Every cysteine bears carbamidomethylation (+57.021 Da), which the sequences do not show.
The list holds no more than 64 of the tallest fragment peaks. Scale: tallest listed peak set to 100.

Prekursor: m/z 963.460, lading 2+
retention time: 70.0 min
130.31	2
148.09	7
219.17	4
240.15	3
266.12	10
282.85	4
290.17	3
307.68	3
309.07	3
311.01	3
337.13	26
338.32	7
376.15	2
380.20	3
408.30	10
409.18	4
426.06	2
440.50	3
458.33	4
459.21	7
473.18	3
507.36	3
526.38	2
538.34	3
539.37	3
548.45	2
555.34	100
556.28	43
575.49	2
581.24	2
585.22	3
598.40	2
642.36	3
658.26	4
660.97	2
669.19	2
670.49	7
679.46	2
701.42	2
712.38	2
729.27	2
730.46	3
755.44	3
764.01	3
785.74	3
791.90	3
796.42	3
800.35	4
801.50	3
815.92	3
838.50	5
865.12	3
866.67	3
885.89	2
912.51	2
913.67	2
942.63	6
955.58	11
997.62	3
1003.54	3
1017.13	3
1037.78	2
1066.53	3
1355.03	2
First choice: SAENAANAAELSELPPAAAE (99%)
Modifications: none | Bonds covered: 10 of 19 | Protein match: DNA-directed RNA polymerase subunit beta' (rpoC, A9W8N9) | Position in protein: 1386-1405 | Organism: Methylorubrum extorquens | Residues the ladder does not order: S1-A5, A6-N7, L11-L14, P16-A17
Fragment matches:
130.31	2 = none
148.09	7 = y1
219.17	4 = y2
240.15	3 = none
266.12	10 = none
282.85	4 = none
290.17	3 = y3
307.68	3 = none
309.07	3 = none
311.01	3 = none
337.13	26 = none
338.32	7 = none
376.15	2 = none
380.20	3 = none
408.30	10 = none
409.18	4 = none
426.06	2 = none
440.50	3 = none
458.33	4 = y5
459.21	7 = none
473.18	3 = b5
507.36	3 = none
526.38	2 = b6-H2O
538.34	3 = none
539.37	3 = none
548.45	2 = none
555.34	100 = y6
556.28	43 = y6 isotope
575.49	2 = none
581.24	2 = none
585.22	3 = none
598.40	2 = none
642.36	3 = none
658.26	4 = b7
660.97	2 = none
669.19	2 = none
670.49	7 = none
679.46	2 = none
701.42	2 = a8
712.38	2 = b8-NH3
729.27	2 = b8
730.46	3 = none
755.44	3 = none
764.01	3 = none
785.74	3 = none
791.90	3 = none
796.42	3 = none
800.35	4 = b9
801.50	3 = none
815.92	3 = none
838.50	5 = none
865.12	3 = none
866.67	3 = none
885.89	2 = none
912.51	2 = none
913.67	2 = none
942.63	6 = none
955.58	11 = none
997.62	3 = y10
1003.54	3 = none
1017.13	3 = none
1037.78	2 = none
1066.53	3 = none
1355.03	2 = none

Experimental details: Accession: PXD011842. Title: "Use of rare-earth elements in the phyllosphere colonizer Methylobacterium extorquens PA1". This sample is of Methylorubrum extorquens PA1 origin. Sample details: strain: PA1; material: bacterial cells. The proteins had been digested by trypsin. Acquisition: HCD on Orbitrap Fusion. MS2 resolution: low (0.5 m/z tolerance).